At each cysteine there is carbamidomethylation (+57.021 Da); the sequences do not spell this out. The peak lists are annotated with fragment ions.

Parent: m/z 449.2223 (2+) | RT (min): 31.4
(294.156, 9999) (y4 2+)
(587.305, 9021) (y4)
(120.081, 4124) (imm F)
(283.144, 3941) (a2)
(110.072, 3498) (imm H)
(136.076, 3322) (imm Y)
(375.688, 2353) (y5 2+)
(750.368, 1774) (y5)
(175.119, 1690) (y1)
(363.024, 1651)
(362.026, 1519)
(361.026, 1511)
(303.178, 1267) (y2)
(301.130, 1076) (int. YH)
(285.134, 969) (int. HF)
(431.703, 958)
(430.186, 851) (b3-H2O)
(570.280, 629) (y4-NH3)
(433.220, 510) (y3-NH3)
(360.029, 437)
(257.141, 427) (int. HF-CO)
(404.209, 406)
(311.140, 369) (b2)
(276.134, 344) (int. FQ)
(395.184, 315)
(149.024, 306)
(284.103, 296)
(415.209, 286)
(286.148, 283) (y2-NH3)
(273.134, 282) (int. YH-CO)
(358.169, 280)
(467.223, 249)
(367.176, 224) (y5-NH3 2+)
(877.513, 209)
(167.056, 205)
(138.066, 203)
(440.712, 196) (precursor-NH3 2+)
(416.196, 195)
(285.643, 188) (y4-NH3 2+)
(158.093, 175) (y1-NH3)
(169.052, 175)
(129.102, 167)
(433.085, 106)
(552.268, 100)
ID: FYHFQR
Conf.: 85%
Other contenders: nothing close
Formula: C44H56N12O9
Backbone bonds with an ion: 4 of 5
Species: Homo sapiens
Residues the ladder does not order: H3-F4

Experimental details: The origin of the sample is Homo sapiens. The peptides result from digestion with trypsin. Fragmented using HCD.